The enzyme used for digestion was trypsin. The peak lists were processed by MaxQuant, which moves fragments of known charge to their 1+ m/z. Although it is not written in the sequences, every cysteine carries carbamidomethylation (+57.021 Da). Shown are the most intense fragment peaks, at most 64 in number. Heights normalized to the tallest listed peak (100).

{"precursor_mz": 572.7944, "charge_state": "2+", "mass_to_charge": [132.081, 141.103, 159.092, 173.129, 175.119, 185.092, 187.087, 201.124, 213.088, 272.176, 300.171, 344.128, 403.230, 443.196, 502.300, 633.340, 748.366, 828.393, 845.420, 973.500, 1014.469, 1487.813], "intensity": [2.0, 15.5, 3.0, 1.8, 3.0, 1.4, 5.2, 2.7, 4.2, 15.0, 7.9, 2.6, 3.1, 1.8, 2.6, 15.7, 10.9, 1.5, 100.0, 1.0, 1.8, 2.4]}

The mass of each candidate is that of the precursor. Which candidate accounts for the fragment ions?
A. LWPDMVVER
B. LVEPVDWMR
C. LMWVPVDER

It is A, LWPDMVVER.

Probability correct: 0.99
Fragment assignments: 159.092 immonium W | 175.119 y1+ | 185.092 int. PD-CO | 213.088 int. PD | 272.176 a2+ | 300.171 b2+ | 344.128 int. PDM | 403.230 y3+ | 443.196 int. PDMV | 502.300 y4+ | 633.340 y5+ | 748.366 y6+ | 828.393 y7-NH3+ | 845.420 y7+ | 1014.469 y8-NH3+